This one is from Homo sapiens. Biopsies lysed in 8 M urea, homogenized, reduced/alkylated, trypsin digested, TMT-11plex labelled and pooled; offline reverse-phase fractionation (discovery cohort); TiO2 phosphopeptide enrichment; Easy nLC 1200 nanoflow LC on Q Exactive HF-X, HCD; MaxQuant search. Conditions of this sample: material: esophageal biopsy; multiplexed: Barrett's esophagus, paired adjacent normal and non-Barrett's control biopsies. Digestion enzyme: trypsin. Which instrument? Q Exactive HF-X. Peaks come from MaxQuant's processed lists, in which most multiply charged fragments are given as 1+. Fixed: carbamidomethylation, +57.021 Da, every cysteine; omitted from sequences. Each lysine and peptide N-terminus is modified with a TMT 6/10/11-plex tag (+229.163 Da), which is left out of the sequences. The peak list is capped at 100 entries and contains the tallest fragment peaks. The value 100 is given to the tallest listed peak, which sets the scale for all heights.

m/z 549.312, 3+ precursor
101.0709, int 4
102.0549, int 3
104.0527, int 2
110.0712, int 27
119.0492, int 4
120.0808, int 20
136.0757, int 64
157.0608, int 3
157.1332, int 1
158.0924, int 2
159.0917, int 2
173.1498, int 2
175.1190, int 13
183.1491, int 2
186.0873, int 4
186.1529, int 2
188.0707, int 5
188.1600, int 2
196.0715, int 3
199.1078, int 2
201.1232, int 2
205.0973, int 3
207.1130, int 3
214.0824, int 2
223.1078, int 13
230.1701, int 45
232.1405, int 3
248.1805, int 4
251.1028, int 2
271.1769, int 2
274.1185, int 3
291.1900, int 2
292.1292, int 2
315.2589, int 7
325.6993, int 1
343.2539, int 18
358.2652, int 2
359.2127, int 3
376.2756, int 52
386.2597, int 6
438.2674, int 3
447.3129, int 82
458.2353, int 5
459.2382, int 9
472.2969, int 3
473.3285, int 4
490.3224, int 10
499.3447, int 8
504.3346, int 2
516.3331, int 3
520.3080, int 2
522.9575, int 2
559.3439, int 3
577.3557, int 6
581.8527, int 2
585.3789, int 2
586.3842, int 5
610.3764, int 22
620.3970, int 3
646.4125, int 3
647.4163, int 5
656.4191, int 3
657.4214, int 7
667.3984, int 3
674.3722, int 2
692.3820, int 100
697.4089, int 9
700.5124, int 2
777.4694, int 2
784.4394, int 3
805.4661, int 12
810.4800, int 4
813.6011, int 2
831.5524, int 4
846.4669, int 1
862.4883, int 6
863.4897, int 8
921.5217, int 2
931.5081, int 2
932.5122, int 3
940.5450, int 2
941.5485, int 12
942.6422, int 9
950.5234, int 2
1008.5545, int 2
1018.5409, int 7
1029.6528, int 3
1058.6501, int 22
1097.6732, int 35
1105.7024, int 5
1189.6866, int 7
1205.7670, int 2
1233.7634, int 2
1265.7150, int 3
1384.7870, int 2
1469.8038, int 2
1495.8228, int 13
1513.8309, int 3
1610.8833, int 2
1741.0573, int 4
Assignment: LFSDLGSSYAK (prob. 99%)
Chemical formula: C70[13C]8H122N14[15N]2O22
Calculated mass: 1644.9129 Da
Explained intensity: 58%
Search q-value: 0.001
From protein: Protein FAM3D (FAM3D, Q96BQ1)
Residues: 161-171
Taxon: Homo sapiens
Order not shown by the fragments: none
Marked peaks:
120.0808 immonium F
136.0757 immonium Y
223.1078 SY-CO internal
230.1701 cleaved tag
251.1028 SY internal
315.2589 a1
343.2539 b1
358.2652 y1-H2O
376.2756 y1
447.3129 y2
490.3224 b2
559.3439 b3-H2O
577.3557 b3
610.3764 y3
674.3722 b4-H2O
692.3820 b4
697.4089 y4
777.4694 a5
784.4394 y5
805.4661 b5
862.4883 b6
931.5081 b7-H2O
1018.5409 b8-H2O